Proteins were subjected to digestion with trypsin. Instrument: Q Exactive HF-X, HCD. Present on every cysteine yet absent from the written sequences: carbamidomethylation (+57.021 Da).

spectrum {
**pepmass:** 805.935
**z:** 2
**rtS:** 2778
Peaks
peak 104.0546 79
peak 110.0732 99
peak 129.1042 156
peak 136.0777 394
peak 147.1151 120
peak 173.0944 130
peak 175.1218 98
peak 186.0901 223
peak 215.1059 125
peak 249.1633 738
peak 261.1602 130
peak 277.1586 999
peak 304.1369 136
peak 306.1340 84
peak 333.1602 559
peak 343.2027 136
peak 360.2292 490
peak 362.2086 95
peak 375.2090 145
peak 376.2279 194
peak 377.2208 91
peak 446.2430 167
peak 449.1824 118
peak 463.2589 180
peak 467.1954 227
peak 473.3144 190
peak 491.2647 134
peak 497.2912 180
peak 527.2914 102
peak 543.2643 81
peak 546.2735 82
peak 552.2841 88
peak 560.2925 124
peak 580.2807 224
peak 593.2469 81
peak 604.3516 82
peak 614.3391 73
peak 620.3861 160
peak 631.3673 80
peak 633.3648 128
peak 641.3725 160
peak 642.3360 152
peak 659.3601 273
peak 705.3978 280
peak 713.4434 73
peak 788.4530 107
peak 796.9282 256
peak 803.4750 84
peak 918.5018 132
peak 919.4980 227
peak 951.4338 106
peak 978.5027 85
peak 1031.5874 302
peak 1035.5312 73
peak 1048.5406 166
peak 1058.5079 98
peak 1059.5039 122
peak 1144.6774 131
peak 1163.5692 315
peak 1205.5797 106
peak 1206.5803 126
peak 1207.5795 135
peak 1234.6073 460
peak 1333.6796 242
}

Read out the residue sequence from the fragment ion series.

The precursor sits at m/z 805.935 with charge 2+, so the neutral mass is 1609.855 Da.

In the y series, reading runs from the C-terminus and begins at water plus a proton (19.018):
y1 147.1151: +128.0973 = K
y2 261.1602: +114.0451 = N
y3 362.2086: +101.0484 = T
y4 463.2589: +101.0503 = T
y6 633.3648: +170.1059 = a mass that would fit A + V, or G + L/I
y8 803.4750: +170.1102 = a mass that would fit A + V, or G + L/I
y9 918.5018: +115.0268 = D
y10 1031.5874: +113.0856 = L/I
y11 1144.6774: +113.0900 = L/I
Beyond the last y ion, up to the whole peptide (MH+): 466.19 = residues left unassigned

We read the b series from the N-terminus, starting from a proton (1.007):
b(n) 467.1954: +466.1881 = residues left unassigned
b(n) 580.2807: +113.0853 = L/I
b(n) 978.5027: +398.2220 = residues left unassigned
b(n) 1035.5312: +57.0285 = G

b 1035.5312 plus y 463.2589 differs from the neutral mass plus two protons by 113.08 = L/I

Sequence with mass gaps: <gap 466.1881>LLD<gap 170.1102>GLTTNK. Leu and Ile weigh the same, so both are written L.

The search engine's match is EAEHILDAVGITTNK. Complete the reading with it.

The gap of 466.1881 is EAEH, calculated 466.181.
The gap of 170.1102 is AV, calculated 170.106.
The whole peptide comes to 1609.831 Da, against 1609.855 measured.

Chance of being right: 99%
Peak labels: 147.1151 = y1 | 261.1602 = y2 | 362.2086 = y3 | 463.2589 = y4 | 633.3648 = y6 | 803.4750 = y8 | 918.5018 = y9 | 1031.5874 = y10 | 1144.6774 = y11 | 641.3725 = y12(2+) | 467.1954 = b4 | 580.2807 = b5 | 978.5027 = b9 | 1035.5312 = b10 | 129.1042 = y1-18 | 449.1824 = b4-18 | 173.0944 = a2 | 552.2841 = a5 | 796.9282 = prec-18(2+) | 110.0732 = Imm-H
Probably mixed in: YLVADEDVTLNTTR, charge 2, m/z 805.42; its peaks: 175.1218 = y1 | 277.1586 = b2 | 376.2279 = b3 | 377.2208 = y3 | 491.2647 = y4 | 604.3516 = y5 | 705.3978 = y6 | 919.4980 = y8 | 1048.5406 = y9 | 1163.5692 = y10 | 1234.6073 = y11 | 1333.6796 = y12